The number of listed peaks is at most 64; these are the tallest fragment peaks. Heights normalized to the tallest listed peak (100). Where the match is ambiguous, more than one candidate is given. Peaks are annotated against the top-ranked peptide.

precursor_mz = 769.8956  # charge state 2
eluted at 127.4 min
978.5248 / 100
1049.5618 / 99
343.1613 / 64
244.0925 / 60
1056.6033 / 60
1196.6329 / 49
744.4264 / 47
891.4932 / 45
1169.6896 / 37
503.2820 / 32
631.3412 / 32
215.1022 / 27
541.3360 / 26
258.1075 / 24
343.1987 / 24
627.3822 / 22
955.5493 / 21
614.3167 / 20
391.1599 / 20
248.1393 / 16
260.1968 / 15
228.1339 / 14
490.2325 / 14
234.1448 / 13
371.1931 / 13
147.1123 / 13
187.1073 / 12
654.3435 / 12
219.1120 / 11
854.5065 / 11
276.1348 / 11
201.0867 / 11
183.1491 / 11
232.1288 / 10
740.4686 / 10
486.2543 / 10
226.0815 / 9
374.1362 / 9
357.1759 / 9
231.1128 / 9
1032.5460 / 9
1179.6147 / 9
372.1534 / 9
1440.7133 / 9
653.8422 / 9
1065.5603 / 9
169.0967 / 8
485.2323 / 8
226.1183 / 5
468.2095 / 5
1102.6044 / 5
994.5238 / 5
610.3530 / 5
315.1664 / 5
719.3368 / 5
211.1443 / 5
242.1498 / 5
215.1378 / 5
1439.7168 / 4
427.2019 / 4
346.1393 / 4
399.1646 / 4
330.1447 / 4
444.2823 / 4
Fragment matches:
- 147.11: y1+
- 187.11: a2+
- 215.10: b2+
- 219.11: FA internal
- 242.15: LQ internal
- 244.09: DQ internal
- 248.14: QF-CO internal
- 260.20: y2+
- 276.13: QF internal
- 315.17: a3+
- 343.16: b3+
- 357.18: NEL internal
- 372.15: QNE internal
- 391.16: DQF internal
- 485.23: LQNE internal
- 486.25: y4-NH3+
- 490.23: b4+
- 503.28: y4+
- 614.32: y5-NH3+
- 631.34: y5+
- 653.84: y11-H2O++
- 654.34: y11-H2O++ M+1
- 744.43: y6+
- 891.49: y7+
- 978.52: y8+
- 1049.56: y9+
- 1179.61: y10-NH3+
- 1196.63: y10+
- 1439.72: y12+
Matches:
1. VDQFASFLQNELK, 99%
Mods: none
Calculated mass: 1537.7777 Da
Error: -0.7 ppm
Share of listed intensity explained: 64%
Bond coverage: 11 of 12
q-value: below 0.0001
From protein: Long-chain-fatty-acid--CoA ligase (fadD, Q6MM42)
Protein positions: 58-70
Neutral mass: 1537.777 Da

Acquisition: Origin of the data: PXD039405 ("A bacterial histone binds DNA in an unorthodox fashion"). Sample details: organism: Bdellovibrio bacteriovorus; material: cells; extract: whole cell extract; method: Q Exactive, HCD, 120 min gradient. Digestion: trypsin. The fragments were produced by HCD.